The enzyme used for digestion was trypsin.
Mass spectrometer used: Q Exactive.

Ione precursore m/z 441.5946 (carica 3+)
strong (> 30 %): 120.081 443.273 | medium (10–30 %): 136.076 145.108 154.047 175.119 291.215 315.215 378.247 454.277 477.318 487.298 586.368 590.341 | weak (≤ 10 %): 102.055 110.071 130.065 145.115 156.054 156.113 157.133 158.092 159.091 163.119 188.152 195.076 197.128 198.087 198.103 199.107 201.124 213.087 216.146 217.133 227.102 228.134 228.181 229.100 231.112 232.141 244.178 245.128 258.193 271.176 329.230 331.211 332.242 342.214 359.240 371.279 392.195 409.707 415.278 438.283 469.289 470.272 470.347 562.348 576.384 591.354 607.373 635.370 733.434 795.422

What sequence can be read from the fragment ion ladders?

The precursor, m/z 441.5946 with charge state 3+, has neutral mass 1321.762 Da.

y-ion series, C-terminus onward, starting at 19.018 (water plus a proton):
y1 175.119: +156.101 = R
y3 359.240: +184.121 = a gap, perhaps A + L/I
y4 487.298: +128.058 = Q
y5 586.368: +99.070 = V
y6 733.434: +147.066 = F
From the final y ion to the full peptide (MH+): 589.34 = unidentified residues

Here is the b series, read from the N-terminus and starting from a proton (1.007):
b1 216.146: +215.139 = A with the terminal +144.10
b2 315.215: +99.069 = V
b3 443.273: +128.058 = Q
b4 590.341: +147.068 = F

Result: (itraq4)-AVQFFVQ[184.121]R, incomplete where a mass is shown.

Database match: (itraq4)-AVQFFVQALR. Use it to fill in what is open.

184.121 Da is AL, whose residues add up to 184.121.
Total: 1321.763 Da calculated, 1321.762 Da from the precursor.

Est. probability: 99%
Matched peaks: 120.081 (immonium F) | 145.108 (cleaved tag) | 158.092 (y1-17) | 175.119 (y1) | 188.152 (a1) | 216.146 (b1) | 228.134 (internal VQ) | 271.176 (y2-17) | 315.215 (b2) | 342.214 (y3-17) | 359.240 (y3) | 415.278 (a3) | 443.273 (b3) | 469.289 (y4-18) | 470.272 (y4-17) | 487.298 (y4) | 562.348 (a4) | 586.368 (y5) | 590.341 (b4) | 733.434 (y6)